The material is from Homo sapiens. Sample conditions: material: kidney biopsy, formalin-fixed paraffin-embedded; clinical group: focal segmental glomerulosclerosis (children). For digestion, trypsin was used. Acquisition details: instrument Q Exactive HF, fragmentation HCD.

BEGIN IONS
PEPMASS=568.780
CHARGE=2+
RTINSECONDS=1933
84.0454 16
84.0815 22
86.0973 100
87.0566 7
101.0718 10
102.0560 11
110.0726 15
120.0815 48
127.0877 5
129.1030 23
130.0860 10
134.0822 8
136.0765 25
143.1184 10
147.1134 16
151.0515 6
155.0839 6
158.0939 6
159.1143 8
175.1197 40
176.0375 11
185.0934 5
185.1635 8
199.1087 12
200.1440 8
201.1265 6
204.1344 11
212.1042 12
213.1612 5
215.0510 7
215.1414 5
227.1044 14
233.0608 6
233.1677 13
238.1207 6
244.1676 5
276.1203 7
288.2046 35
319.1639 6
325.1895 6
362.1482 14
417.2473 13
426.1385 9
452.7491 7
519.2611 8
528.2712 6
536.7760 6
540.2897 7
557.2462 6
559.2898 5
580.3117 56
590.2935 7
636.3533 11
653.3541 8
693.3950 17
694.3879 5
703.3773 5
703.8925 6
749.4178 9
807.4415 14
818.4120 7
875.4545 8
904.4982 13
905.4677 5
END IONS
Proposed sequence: [+27.9949]-M[+15.9949]GPNIYELR (prob. 0.90)
PTMs: formylation on the N-terminus and oxidation on M1; Share of listed intensity explained: 51%; Protein match: Protein NipSnap homolog 1 (NIPSNAP1, Q9BPW8); Residues: 180-188; Species: Homo sapiens; Residues the ladder does not order: none
Assigned peaks:
175.1197,y1
288.2046,y2
417.2473,y3
580.3117,y4
693.3950,y5
807.4415,y6
904.4982,y7
452.7491,y7^2
176.0375,b1
233.0608,b2
557.2462,b5
158.0939,y1-NH3
215.0510,b2-H2O
536.7760,parent-CH4SO^2
127.0877,GP-CO internal
155.0839,GP internal
212.1042,PN internal
325.1895,PNI internal
84.0454,immonium E-H2O
86.0973,immonium L/I
87.0566,immonium N
102.0560,immonium E
136.0765,immonium Y